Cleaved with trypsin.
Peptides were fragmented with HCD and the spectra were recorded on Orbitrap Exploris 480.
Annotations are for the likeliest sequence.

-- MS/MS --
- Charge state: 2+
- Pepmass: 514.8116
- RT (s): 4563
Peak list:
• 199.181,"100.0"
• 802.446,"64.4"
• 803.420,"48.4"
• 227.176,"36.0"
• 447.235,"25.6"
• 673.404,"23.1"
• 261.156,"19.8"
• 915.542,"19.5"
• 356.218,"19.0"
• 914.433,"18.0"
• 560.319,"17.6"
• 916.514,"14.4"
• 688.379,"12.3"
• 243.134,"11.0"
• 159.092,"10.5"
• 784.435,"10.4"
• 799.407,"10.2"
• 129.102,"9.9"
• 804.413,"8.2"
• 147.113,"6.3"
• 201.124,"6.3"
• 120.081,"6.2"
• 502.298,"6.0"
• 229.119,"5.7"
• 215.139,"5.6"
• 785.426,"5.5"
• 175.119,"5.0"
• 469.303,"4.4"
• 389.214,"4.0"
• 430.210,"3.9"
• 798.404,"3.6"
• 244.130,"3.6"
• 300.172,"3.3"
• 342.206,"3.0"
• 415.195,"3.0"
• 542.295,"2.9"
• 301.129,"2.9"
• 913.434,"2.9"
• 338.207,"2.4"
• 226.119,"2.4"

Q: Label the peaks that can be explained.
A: 129.10 y1-H2O, 147.11 y1, 159.09 Imm-W, 199.18 a2, 215.14 int(LE-CO), 227.18 b2, 243.13 int(LE), 244.13 y2-NH3, 261.16 y2, 300.17 int(LW), 301.13 int(WN), 338.21 b3-H2O, 356.22 b3, 430.21 y3-NH3, 447.24 y3, 469.30 b4, 542.30 int(ELLW), 560.32 y4, 673.40 y5, 784.44 y6-H2O, 785.43 y6-NH3, 802.45 y6

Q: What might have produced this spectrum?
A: LLELLWNK
ID confidence: secure

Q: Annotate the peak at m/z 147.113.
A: m/z: 147.113 | Ion: y1 | Description: the last residue (K), charge 1+

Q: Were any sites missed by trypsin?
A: Missed cleavages: none.

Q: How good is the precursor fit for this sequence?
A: From the calculated m/z, 514.8106, an error of +2.0 ppm follows.